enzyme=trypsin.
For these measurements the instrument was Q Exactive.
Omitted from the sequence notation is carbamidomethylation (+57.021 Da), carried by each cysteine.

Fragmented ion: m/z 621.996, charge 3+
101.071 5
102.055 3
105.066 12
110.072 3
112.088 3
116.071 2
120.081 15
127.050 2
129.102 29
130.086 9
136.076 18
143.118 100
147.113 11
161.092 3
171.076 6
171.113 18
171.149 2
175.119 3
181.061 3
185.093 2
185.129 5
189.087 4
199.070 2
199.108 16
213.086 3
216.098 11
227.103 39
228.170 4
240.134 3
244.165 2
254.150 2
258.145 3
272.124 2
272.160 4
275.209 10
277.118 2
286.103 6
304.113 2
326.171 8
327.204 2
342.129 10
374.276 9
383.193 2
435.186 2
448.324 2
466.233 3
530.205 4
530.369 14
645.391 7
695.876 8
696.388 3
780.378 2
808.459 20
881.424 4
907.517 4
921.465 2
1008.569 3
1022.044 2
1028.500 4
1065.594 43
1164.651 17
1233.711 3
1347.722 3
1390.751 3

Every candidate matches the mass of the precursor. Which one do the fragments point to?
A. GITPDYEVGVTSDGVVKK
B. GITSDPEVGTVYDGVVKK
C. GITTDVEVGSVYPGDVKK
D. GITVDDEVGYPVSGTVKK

GITSDPEVGTVYDGVVKK, labeled B. b and y ions matched in the spectrum: 7 for A, 14 for B, 5 for C and 5 for D.

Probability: 0.99
Peak identities:
- E immonium, 102.055
- y1-H2O, 129.102
- y1-NH3, 130.086
- Y immonium, 136.076
- a2, 143.118
- y1, 147.113
- int. TS-CO, 161.092
- int. TS-H2O, 171.076
- b2, 171.113
- int. DP-CO, 185.093
- int. TS, 189.087
- int. PE-CO, 199.108
- int. DP, 213.086
- int. PE, 227.103
- int. VK, 228.170
- int. VGT-H2O, 240.134
- a3, 244.165
- b3-H2O, 254.150
- int. VGT, 258.145
- int. DGV, 272.124
- b3, 272.160
- y2, 275.209
- int. TSD-H2O, 286.103
- int. TSD, 304.113
- int. PEV, 326.171
- int. DPE, 342.129
- y3, 374.276
- int. PEVG, 383.193
- int. VYDG, 435.186
- y5, 530.369
- y6, 645.391
- y13^2, 695.876
- y7, 808.459
- y8, 907.517
- y9, 1008.569
- y10, 1065.594
- y11, 1164.651
- y13, 1390.751